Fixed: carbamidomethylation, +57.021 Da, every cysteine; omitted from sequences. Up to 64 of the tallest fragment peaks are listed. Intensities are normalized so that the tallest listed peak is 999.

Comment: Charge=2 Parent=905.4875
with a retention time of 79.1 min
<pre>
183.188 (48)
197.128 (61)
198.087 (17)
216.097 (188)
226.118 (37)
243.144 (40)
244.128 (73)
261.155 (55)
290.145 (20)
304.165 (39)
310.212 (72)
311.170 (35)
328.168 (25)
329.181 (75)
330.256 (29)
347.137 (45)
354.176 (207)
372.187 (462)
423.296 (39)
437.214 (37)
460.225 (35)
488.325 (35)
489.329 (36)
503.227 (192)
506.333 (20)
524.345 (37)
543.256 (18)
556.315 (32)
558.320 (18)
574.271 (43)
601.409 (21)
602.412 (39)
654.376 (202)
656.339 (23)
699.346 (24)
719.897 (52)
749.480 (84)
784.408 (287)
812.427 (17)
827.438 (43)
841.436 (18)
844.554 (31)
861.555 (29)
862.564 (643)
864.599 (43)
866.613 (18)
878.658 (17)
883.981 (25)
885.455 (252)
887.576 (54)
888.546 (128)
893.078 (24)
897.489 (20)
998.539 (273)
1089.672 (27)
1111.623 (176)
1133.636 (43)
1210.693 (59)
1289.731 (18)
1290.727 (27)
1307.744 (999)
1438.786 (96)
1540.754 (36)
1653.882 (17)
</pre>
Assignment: (carb)-ISQMPVILTPLHFDR (prob. 99%)
Mods: carbamylation on the N-terminus
Molecular formula: C82H132N22O22S
Precursor mass error: -0.2 ppm
Share of listed intensity explained: 70%
Protein: GMP synthase [glutamine-hydrolyzing] (GMPS, P49915)
Residues: 608-622
Residues whose order the peaks leave open: P10-L11, D14-R15
Peak labels: y11 1307.744; b3 372.187; y6 784.408; y8 998.539; y7 885.455; b3-18 354.176; y11(2+) 654.376; b4 503.227; SQ internal 216.097; y9 1111.623; y12 1438.786; b2 244.128; PVI internal 310.212; PV internal 197.128; y10 1210.693; y12(2+) 719.897; SQM internal 347.137; y14(2+) 827.438; y4 574.271; PVIL internal 423.296; y3 437.214; PVILT internal 524.345; b2-18 226.118; y9(2+) 556.315; y11-17 1290.727; MPV internal 328.168; b6 699.346; y2 290.145; y11-18 1289.731; b7 812.427; y14 1653.882; SQ-18 internal 198.087

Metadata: Species sampled: Homo sapiens. Conditions of this sample: strain: BT-474; material: cultured breast cancer cells; extract: full proteome, hydrophilic strong anion exchange fractionation; fraction: 6. Digestion was done with trypsin. The peptide ions were fragmented by HCD.